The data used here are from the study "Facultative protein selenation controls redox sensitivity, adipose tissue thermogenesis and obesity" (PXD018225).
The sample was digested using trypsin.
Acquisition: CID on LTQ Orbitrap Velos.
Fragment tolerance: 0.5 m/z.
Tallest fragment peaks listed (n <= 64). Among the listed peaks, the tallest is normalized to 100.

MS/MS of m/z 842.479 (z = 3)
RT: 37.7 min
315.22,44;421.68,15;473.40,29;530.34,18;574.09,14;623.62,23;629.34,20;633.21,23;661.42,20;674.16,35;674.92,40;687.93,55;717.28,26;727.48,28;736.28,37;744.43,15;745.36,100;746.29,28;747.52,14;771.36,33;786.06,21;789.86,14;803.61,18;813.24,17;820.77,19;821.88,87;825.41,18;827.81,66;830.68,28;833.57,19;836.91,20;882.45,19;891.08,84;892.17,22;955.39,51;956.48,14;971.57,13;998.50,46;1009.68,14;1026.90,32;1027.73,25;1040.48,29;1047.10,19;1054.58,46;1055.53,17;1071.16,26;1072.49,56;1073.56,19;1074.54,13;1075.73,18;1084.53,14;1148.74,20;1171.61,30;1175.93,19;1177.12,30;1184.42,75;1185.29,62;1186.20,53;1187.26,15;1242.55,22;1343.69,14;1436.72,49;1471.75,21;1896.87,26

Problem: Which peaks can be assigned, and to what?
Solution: 473.40 = y_2; 629.34 = y_3; 315.22 = y_3 2+; 744.43 = y_4; 971.57 = y_6; 1072.49 = y_7; 1171.61 = y_8; 1242.55 = y_9; 1343.69 = y_10; 1471.75 = y_11; 736.28 = y_11 2+; 786.06 = y_12 2+; 891.08 = y_14 2+; 998.50 = y_16 2+; 530.34 = b_3; 745.36 = b_5; 421.68 = b_6 2+; 1054.58 = b_8; 1896.87 = b_16; 1026.90 = b_17 2+; 1075.73 = b_18 2+; 833.57 = y_13-H2O 2+; 825.41 = b_6-NH3; 717.28 = a_5; 955.39 = b_7 or y_15 2+; 746.29 = b_5 isotope; 1055.53 = b_8 isotope; 1073.56 = y_7 isotope

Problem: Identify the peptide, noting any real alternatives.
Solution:
- (+229.16)-NGESQPLVQTAVTNIDRPK(+229.16) (prob. 99%)

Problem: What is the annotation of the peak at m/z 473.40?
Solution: m/z: 473.40 | Ion: y_2 | Description: the last 2 residues (PK), charge 1+